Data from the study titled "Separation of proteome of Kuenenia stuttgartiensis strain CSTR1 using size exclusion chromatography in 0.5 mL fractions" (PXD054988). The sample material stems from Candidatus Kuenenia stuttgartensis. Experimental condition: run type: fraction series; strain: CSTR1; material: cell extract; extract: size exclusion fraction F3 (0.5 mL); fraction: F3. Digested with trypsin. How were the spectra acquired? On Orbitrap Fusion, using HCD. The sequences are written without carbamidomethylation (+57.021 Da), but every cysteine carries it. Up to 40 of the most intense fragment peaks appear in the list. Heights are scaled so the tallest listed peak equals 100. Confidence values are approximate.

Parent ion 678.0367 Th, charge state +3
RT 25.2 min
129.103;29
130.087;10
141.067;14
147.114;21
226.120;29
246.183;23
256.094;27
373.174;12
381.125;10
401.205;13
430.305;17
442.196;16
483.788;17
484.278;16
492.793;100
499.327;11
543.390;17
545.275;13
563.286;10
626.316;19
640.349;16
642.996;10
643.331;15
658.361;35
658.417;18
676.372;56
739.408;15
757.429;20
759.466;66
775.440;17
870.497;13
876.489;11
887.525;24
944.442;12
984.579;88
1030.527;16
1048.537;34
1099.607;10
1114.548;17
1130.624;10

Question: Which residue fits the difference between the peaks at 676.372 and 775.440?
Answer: A difference of 99.068 is observed; it matches valine (V), residue mass 99.068.

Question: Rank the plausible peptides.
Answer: EFKGTIVGTDPQTDIAIVK
Match confidence: very strong, 99%

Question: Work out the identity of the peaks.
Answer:
129.103: y1-H2O+
130.087: y1-NH3+
147.114: y1+
226.120: int(PQ)
246.183: y2+
373.174: int(VGTD)
401.205: int(TDIA)
430.305: y4+
442.196: int(TDPQ)
483.788: y9-H2O++
484.278: y9-NH3++
492.793: y9++
543.390: y5+
545.275: b5-H2O+
563.286: b5+
626.316: int(PQTDIA)
658.361: b6-H2O+
658.417: y6+
676.372: b6+
757.429: b7-H2O+
759.466: y7+
775.440: b7+
870.497: y8-NH3+
887.525: y8+
984.579: y9+
1030.527: b10-H2O+
1048.537: b10+
1099.607: y10+